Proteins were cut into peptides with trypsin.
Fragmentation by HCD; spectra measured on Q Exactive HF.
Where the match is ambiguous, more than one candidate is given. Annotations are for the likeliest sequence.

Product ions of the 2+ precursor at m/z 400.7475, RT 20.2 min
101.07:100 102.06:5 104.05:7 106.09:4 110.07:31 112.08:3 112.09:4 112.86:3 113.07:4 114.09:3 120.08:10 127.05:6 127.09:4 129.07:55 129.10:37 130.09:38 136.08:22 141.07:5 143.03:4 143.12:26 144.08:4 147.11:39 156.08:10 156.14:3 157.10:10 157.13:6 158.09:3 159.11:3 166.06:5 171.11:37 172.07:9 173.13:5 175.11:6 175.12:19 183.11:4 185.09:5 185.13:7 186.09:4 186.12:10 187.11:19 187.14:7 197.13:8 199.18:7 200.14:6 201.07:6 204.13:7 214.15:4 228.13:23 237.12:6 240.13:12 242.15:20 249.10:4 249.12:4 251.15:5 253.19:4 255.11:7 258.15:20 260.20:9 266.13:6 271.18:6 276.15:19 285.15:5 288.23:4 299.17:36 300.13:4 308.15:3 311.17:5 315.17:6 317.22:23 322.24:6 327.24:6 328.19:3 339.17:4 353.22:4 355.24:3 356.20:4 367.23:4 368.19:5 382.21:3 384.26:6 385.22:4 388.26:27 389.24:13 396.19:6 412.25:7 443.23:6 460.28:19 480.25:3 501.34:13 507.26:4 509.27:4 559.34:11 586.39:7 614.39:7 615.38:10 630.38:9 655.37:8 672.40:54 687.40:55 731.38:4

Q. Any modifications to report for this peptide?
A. Negative.

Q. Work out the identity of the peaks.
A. immonium E = 102.06; y_1-H2O = 129.10; y_1-NH3 = 130.09; a_2 = 143.12; y_1 = 147.11; b_2 = 171.11; a_3 = 214.15; int GAV = 228.13; b_3 = 242.15; y_2-H2O = 258.15; y_2 = 276.15; int GAVA = 299.17; a_5 = 384.26; y_3 = 389.24; b_5 = 412.25; y_4 = 460.28; y_5 = 559.34; y_6 = 630.38; y_7 = 687.40

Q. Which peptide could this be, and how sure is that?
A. IGAVAIEK
Estimated confidence: secure

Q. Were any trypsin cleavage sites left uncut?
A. No missed sites.

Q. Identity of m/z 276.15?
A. The annotation at m/z 276.15 is y_2, which stands for the last 2 residues (EK), charge 1+.

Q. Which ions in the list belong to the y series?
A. y1, y2, y3, y4, y5, y6 and y7.

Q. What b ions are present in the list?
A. b2, b3 and b5.